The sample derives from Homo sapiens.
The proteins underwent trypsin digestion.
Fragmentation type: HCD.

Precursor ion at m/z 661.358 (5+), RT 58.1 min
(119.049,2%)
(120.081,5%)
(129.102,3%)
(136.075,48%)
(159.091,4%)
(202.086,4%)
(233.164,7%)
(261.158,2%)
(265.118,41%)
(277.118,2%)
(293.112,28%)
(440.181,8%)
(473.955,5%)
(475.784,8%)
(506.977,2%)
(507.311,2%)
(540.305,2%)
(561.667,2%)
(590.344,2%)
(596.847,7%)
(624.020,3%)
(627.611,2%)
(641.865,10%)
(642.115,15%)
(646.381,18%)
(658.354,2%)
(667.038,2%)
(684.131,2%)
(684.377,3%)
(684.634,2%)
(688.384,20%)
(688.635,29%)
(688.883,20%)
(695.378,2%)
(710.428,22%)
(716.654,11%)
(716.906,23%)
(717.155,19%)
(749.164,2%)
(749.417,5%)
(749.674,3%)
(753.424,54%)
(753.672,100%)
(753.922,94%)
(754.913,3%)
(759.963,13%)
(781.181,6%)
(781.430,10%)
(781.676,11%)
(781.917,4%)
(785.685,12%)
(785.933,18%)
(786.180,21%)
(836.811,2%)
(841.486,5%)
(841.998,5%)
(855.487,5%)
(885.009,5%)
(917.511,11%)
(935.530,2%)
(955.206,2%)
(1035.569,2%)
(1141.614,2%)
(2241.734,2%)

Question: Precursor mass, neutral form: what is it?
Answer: Applying (m/z − 1.00728) × 5 yields 3301.754 Da.

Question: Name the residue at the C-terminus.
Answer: Residue: arginine (R).

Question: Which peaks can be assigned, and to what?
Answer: 120.081 = F immonium, 136.075 = Y immonium, 159.091 = W immonium, 265.118 = a2, 293.112 = b2, 440.181 = b3, 473.955 = y12^3, 475.784 = y8^2, 506.977 = y13^3, 507.311 = y13^3 M+1, 540.305 = y9^2, 590.344 = y15^3, 596.847 = y10^2, 624.020 = y16^3, 646.381 = y11^2, 667.038 = y17^3, 710.428 = y12^2, 759.963 = y13^2, 841.486 = y14^2, 855.487 = y23^3, 885.009 = y15^2, 917.511 = y24^3, 935.530 = y16^2, 955.206 = y25^3, 1035.569 = y18^2

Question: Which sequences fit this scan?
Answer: YEFLWGPRALAETSYVKVLEHVVRVNAR
ID confidence: 99%

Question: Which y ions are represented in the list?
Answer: y8, y9, y10, y11, y12, y13, y14, y15, y16, y17, y18, y23, y24 and y25.

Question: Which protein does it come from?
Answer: Melanoma-associated antigen 4 (MAGEA4, P43358), residues 270 to 297 (other genes whose proteins hold it: 1).

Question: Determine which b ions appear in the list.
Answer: b2 and b3.

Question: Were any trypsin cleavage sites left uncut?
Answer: The number of missed sites is 3: after R8, K17 and R24.